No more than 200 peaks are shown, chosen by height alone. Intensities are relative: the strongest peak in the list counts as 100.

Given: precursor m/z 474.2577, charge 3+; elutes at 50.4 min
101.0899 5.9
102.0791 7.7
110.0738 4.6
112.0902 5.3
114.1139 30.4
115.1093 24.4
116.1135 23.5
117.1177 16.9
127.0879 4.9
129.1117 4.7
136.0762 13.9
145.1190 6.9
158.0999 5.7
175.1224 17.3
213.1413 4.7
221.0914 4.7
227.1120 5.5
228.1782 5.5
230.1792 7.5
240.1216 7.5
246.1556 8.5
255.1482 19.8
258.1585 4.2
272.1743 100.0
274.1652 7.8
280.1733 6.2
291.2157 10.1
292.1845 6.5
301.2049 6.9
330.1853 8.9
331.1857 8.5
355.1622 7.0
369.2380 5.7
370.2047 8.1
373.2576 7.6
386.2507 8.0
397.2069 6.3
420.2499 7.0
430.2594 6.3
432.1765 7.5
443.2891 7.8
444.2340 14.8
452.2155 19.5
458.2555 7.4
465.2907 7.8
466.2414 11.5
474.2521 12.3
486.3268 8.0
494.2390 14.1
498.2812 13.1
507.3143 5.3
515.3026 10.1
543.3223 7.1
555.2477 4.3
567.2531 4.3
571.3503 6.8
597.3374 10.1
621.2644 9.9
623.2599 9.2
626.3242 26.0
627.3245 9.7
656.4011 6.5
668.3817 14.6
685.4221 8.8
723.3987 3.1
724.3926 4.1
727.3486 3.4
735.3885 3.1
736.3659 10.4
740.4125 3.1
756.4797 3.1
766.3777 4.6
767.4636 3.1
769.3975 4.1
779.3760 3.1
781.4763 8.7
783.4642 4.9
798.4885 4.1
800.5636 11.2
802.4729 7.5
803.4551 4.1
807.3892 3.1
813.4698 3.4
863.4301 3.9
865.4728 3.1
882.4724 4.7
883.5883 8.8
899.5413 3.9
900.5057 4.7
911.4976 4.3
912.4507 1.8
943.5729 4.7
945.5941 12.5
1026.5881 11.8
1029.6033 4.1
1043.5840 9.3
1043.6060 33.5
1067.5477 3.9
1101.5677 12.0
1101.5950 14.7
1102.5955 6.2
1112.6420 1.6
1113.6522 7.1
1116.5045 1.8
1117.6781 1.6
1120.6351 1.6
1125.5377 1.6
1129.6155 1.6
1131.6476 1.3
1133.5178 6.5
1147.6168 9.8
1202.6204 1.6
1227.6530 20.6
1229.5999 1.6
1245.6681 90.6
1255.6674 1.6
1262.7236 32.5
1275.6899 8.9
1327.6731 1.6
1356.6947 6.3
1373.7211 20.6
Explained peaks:
y2: 272.1743
tag reporter: 114.1139
tag reporter: 115.1093
tag reporter: 116.1135
y2-NH3: 255.1482
y1: 175.1224
tag reporter: 117.1177
y6-NH3: 668.3817
b3: 494.2390
immonium Y: 136.0762
y4-NH3: 498.2812
a3: 466.2414
b5: 736.3659
y5-NH3: 597.3374
y4: 515.3026
y10: 1147.6168
y6: 685.4221
y7-NH3: 781.4763
a1: 246.1556
y4++: 258.1585
y7: 798.4885
b6: 807.3892
y10-H2O: 1129.6155
Possible sequences: {"[iTRAQ4plex]-EGYELAVSRPR": "near certain"}
Modifications: an iTRAQ 4-plex tag on the N-terminus; Molecular formula: C59[13C]3H101N18[15N]O19; Theoretical neutral mass: 1419.7592 Da; Error: -5.6 ppm; Share of listed intensity explained: 32%; Bonds covered: 8 of 10; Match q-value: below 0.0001; Measured neutral mass: 1419.751 Da; Residues the ladder does not order: G2-Y3, S8-R9

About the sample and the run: The origin of the sample is Acidithiobacillus ferrooxidans ATCC 53993. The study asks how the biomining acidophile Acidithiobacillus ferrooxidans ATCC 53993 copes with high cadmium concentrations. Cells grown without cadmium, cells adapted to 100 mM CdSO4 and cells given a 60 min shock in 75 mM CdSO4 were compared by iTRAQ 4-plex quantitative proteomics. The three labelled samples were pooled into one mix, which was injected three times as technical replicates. Conditions of this sample: strain: ATCC 53993; material: cells; itraq mix: control (114), adapted to 100 mM CdSO4 (115), 60 min shock in 75 mM CdSO4 (116). Protein cleavage by trypsin. Source instrument: TripleTOF 5600.